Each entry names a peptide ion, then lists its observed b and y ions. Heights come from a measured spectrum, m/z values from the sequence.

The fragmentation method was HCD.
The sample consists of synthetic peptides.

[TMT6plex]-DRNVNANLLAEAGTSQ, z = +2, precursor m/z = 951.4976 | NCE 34
147.076	55	y(1)
234.108	77	y(2)
335.156	8	y(3)
345.197	16	b(1)
392.178	6	y(4)
463.215	9	y(5)
501.298	7	b(2)
563.812	100	b(8)²⁺
592.257	2	y(6)
615.341	5	b(3)
620.354	76	b(9)²⁺
655.873	54	b(10)²⁺
663.294	2	y(7)
714.410	4	b(4)
720.394	54	b(11)²⁺
755.912	16	b(12)²⁺
784.423	13	b(13)²⁺
828.453	6	b(5)
834.947	4	b(14)²⁺
878.463	2	b(15)²⁺
899.490	5	b(6)
1013.533	16	b(7)
1126.617	12	b(8)
1239.701	9	b(9)
1310.738	7	b(10)
1439.780	10	b(11)
1510.818	3	b(12)
1557.798	1	y(15)
1567.839	2	b(13)

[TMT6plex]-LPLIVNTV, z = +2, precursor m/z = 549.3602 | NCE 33
118.086	2	y(1)
219.134	18	y(2)
333.177	3	y(3)
343.254	23	b(1)
440.307	2	b(2)
553.391	46	b(3)
666.475	100	b(4)
755.466	2	y(7)
765.544	51	b(5)
879.586	21	b(6)

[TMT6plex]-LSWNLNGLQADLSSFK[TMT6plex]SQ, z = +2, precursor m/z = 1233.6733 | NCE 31
343.254	65	b(1)
430.286	53	b(2)
591.366	51	y(3)
616.366	37	b(3)
730.409	84	b(4)
738.435	31	y(4)
825.467	45	y(5)
843.493	75	b(5)
912.499	53	y(6)
957.536	61	b(6)
1014.557	31	b(7)
1025.583	100	y(7)
1117.123	71	b(16)²⁺
1127.641	53	b(8)
1140.610	41	y(8)
1160.639	57	b(17)²⁺
1211.647	63	y(9)
1255.700	41	b(9)
1326.737	20	b(10)
1339.706	49	y(10)
1441.764	53	b(11)
1452.790	10	y(11)
1509.811	31	y(12)
1554.848	10	b(12)
1623.854	27	y(13)
1641.880	6	b(13)
1736.938	8	y(14)
1850.981	8	y(15)

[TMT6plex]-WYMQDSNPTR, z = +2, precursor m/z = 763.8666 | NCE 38
175.119	41	y(1)
373.219	20	y(3)
416.250	42	b(1)
487.262	25	y(4)
574.294	100	y(5)
579.313	25	b(2)
710.353	21	b(3)
817.380	8	y(7)
838.412	13	b(4)
948.420	12	y(8)
953.439	38	b(5)
1040.471	11	b(6)
1111.484	27	y(9)
1154.514	11	b(7)
1352.614	5	b(9)

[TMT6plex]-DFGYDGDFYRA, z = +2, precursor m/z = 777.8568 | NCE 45
246.156	14	y(2)
345.197	100	b(1)
409.219	12	y(3)
492.266	26	b(2)
549.287	55	b(3)
556.288	72	y(4)
712.350	21	b(4)
728.336	44	y(6)
827.377	30	b(5)
884.399	8	b(6)
999.426	61	b(7)
1210.516	10	y(10)

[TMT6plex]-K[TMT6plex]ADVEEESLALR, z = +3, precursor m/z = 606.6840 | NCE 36
175.119	29	y(1)
288.203	4	y(2)
294.218	6	b(1)²⁺
329.736	4	b(2)²⁺
359.240	3	y(3)
387.250	100	b(3)²⁺
436.784	8	b(4)²⁺
472.324	2	y(4)
501.305	20	b(5)²⁺
559.356	15	y(5)
565.827	19	b(6)²⁺
630.348	31	b(7)²⁺
673.864	57	b(8)²⁺
688.399	10	y(6)
730.406	24	b(9)²⁺
765.924	28	b(10)²⁺
773.492	1	b(3)
817.441	11	y(7)
822.466	12	b(11)²⁺
946.484	10	y(8)
1045.552	31	y(9)
1130.646	1	b(6)
1160.579	4	y(10)
1231.616	7	y(11)

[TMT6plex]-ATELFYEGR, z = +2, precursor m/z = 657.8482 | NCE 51
175.119	35	y(1)
232.140	42	y(2)
301.207	32	b(1)
361.183	5	y(3)
402.255	28	b(2)
524.246	4	y(4)
531.298	100	b(3)
644.382	26	b(4)
671.315	3	y(5)
784.399	2	y(6)
791.450	4	b(5)

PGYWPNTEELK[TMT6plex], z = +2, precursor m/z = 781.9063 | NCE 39
155.081	100	b(2)
318.145	95	b(3)
376.276	61	y(1)
489.360	37	y(2)
504.224	5	b(4)
530.298	6	y(7)²⁺
618.402	25	y(3)
623.337	1	y(8)²⁺
747.445	12	y(4)
848.493	15	y(5)
962.536	9	y(6)
1059.588	38	y(7)
1408.731	9	y(9)